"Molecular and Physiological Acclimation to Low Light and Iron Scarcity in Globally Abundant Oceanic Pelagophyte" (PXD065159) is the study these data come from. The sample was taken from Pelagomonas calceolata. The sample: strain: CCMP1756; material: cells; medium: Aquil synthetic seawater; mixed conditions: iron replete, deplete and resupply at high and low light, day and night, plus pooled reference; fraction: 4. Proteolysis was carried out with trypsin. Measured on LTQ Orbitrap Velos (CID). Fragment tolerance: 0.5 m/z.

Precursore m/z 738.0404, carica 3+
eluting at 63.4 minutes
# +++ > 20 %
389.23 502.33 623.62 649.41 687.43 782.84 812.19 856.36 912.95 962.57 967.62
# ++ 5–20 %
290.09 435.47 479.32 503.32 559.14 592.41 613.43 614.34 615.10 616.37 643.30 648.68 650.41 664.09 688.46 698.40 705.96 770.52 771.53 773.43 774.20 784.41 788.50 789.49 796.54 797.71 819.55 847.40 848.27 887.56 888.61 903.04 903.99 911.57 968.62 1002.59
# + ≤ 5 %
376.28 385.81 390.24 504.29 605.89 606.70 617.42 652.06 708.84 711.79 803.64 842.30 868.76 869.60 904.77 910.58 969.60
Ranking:
* (tmt)-TGDIATVDNEGNFFIVDR (confidence 0.99)
PTMs: a TMT 6/10/11-plex tag on the N-terminus
Molecular formula: C94[13C]4H151N24[15N]O33
Calculated monoisotopic mass: 2211.1011 Da
Mass error: -0.8 ppm
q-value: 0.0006
Source protein: 4-coumarate--CoA ligase (PCAL00307_LOCUS15546, A0A7S4EAI3)
Organism: Pelagomonas calceolata
Neutral mass: 2211.099 Da
Residues the ladder does not order: T1-I4, N9-E10, D17-R18
Interpreted peaks: 290.09 (y2) | 389.23 (y3) | 390.24 (y3 isotope) | 502.33 (y4) | 605.89 (y10^2+) | 616.37 (b4) | 617.42 (b4 isotope) | 623.62 (b10^2+) | 649.41 (y5) | 650.41 (y5 isotope) | 652.06 (b11^2+) | 687.43 (b5) | 688.46 (b5 isotope) | 708.84 (b12^2+) | 770.52 (b6-H2O) | 771.53 (b6-H2O isotope) | 782.84 (b13^2+) | 788.50 (b6) | 789.49 (b6 isotope) | 796.54 (y6) | 856.36 (b14^2+) | 887.56 (b7) | 888.61 (b7 isotope) | 910.58 (y7) | 912.95 (y16^2+ or b15^2+) | 967.62 (y8) | 968.62 (y8 isotope) | 1002.59 (b8)